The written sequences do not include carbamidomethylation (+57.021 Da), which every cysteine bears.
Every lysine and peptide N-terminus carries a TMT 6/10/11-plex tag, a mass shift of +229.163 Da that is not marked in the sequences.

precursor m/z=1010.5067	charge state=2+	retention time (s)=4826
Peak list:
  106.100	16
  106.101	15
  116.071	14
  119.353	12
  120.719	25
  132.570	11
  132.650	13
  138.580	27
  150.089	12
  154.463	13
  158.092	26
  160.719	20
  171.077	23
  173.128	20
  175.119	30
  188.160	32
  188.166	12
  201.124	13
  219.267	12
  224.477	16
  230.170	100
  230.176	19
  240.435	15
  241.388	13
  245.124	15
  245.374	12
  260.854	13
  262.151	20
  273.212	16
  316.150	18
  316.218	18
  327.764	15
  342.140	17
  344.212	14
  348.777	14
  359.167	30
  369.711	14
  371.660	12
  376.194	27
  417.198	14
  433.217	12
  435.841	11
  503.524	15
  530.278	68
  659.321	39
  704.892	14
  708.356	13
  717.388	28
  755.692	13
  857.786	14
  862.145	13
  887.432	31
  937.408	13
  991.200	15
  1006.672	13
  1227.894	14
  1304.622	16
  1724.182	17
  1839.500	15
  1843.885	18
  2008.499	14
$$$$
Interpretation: NADELDTSLDVLENSR (0.99)
PTMs: only the fixed ones
Elemental formula: C80[13C]4H139N22[15N]O34
Mass error: +1.4 ppm
Share of listed intensity explained: 40%
Cleavages seen: 8 of 15
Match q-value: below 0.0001
Protein: BRWD3 (BRWD3, Q9VC96)
Protein's organism: Drosophila melanogaster
Observed mass: 2018.999 Da
Residues whose order the peaks leave open: A2-D3, L5-D6, T7-D10, V11-E13
Ion assignments: 175.119 (y1), 262.151 (y2), 376.194 (y3), 717.388 (y6), 344.212 (b1), 530.278 (b3), 659.321 (b4), 887.432 (b6), 158.092 (y1-NH3), 245.124 (y2-NH3), 359.167 (y3-NH3), 316.218 (a1), 316.150 (internal SLD), 417.198 (internal LDTS), 230.170 (cleaved tag)

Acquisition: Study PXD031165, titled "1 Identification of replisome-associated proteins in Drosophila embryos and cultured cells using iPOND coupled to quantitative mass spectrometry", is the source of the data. Sample origin: Drosophila melanogaster. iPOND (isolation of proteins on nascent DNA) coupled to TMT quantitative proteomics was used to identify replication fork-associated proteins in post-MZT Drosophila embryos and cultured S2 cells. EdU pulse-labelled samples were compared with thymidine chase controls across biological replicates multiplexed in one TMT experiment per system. The sample: material: whole embryos; time: 3-5 h after egg laying (post-MZT); extract: iPOND streptavidin pull-down of EdU-labelled nascent chromatin; multiplexed conditions: EdU pulse and thymidine chase replicates. Proteolysis was carried out with trypsin. Tandem mass spectra were obtained by HCD.